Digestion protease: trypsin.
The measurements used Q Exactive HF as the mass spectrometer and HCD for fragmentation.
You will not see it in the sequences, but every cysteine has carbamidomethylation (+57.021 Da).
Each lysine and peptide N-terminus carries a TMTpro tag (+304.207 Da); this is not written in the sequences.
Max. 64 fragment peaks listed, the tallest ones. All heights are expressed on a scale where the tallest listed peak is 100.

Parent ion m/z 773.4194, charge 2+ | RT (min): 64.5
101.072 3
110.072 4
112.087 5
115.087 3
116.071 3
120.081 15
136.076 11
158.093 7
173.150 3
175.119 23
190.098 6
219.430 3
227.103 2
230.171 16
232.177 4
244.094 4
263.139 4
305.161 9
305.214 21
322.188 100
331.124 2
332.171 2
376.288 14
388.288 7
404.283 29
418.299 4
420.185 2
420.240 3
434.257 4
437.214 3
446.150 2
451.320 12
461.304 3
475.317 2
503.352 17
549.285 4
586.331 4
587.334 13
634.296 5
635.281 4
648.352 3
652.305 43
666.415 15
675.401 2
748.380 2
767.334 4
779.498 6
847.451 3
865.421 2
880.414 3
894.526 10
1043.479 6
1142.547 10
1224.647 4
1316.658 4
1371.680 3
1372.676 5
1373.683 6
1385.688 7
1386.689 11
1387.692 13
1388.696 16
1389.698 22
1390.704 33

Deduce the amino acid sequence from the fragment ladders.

At charge 2+, a precursor m/z of 773.4194 gives a neutral mass of 1544.824 Da.

y series, C-terminal end first, starting from the mass of water plus a proton (19.018):
y1 175.119: +156.101 = R
y2 322.188: +147.069 = F
y3 437.214: +115.026 = D
y5 652.305: +215.091 = maybe N + T, or Q + S; order not shown
y6 767.334: +115.029 = D
y7 880.414: +113.080 = L/I
y8 1043.479: +163.065 = Y
y9 1142.547: +99.068 = V
What is left from the last y ion to MH+: 403.28 = V with the terminal +304.21

b series, read from the N-terminus, starting from a proton (1.007):
b1 404.283: +403.276 = V with the terminal +304.21
b2 503.352: +99.069 = V
b3 666.415: +163.063 = Y
b4 779.498: +113.083 = L/I
b5 894.526: +115.028 = D
b? 1224.647: +330.121 = a stretch that the mass alone does not identify
From the final b ion to the full peptide (MH+, water subtracted): 303.17 = maybe F + R; order not shown

These singly charged ions give only part of the sequence: VVYLD(215.091 Da)DFR. I and L are not distinguished.

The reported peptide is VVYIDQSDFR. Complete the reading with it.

QS accounts for the 215.091 gap (calc. 215.091).
Its calculated mass is 1544.816 Da, and the precursor gives 1544.824.

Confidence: 99%
Assignments: Q immonium (101.072) | R-NH3 immonium (112.087) | F immonium (120.081) | Y immonium (136.076) | y_1-NH3 (158.093) | y_1 (175.119) | internal-DQ (244.094) | internal-VY (263.139) | y_2-NH3 (305.161) | intact tag (305.214) | y_2 (322.188) | internal-DQS (331.124) | a_1 (376.288) | b_1 (404.283) | y_3-NH3 (420.185) | y_3 (437.214) | internal-DQSD (446.150) | b_2 (503.352) | y_5-H2O (634.296) | y_5-NH3 (635.281) | y_5 (652.305) | b_3 (666.415) | y_6 (767.334) | b_4 (779.498) | y_7 (880.414) | b_5 (894.526) | y_8 (1043.479) | y_9 (1142.547) | b_8 (1224.647)